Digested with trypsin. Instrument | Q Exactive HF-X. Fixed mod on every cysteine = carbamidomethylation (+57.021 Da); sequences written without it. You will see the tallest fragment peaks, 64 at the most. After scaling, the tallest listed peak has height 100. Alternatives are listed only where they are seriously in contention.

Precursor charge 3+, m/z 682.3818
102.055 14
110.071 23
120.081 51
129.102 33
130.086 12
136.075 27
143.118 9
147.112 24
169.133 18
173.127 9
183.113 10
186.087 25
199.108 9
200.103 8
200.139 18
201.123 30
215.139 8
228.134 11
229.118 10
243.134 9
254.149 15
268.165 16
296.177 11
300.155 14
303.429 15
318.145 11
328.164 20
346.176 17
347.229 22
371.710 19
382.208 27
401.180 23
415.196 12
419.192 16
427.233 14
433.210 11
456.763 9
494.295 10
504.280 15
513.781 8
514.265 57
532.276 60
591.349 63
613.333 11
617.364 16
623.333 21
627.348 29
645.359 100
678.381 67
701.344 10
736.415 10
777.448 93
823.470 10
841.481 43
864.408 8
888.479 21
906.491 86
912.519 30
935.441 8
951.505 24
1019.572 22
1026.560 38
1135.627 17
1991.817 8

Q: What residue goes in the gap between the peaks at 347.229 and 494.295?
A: Observed 147.066, residue mass 147.068, matched to phenylalanine (F).

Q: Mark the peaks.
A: 147.112 y1, 347.229 y3, 494.295 y4, 591.349 y5, 296.177 y5++, 678.381 y6, 777.448 y7, 906.491 y8, 1019.572 y9, 268.165 b3, 532.276 b5, 645.359 b6, 841.481 b8, 912.519 b9, 1026.560 b10, 129.102 y1-H2O, 130.086 y1-NH3, 888.479 y8-H2O, 514.265 b5-H2O, 627.348 b6-H2O, 823.470 b8-H2O, 504.280 a5, 617.364 a6, 173.127 internal TV-CO, 183.113 internal TV-H2O, 186.087 internal AN, 200.139 internal NI-CO, 201.123 internal TV, 215.139 internal TI, 228.134 internal NI, 229.118 internal EV, 243.134 internal IE, 318.145 internal PGY, 328.164 internal PFT-H2O, 346.176 internal PFT, 382.208 internal PVAN, 419.192 internal PGYT, 433.210 internal SPFT, 102.055 imm E, 120.081 imm F, 136.075 imm Y

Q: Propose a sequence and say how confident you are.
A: IPGYTIPVANIEVSPFTVK (95%); or PIGYTIPVANIEVSPFTVK (5%)

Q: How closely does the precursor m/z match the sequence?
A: That is an error of -0.4 ppm, since the calculated m/z is 682.3821.

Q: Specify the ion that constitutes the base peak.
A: The ion b6 accounts for m/z 645.359: the first 6 residues (IPGYTI), charge 1+.

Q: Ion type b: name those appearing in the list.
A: b3, b5, b6, b8, b9 and b10.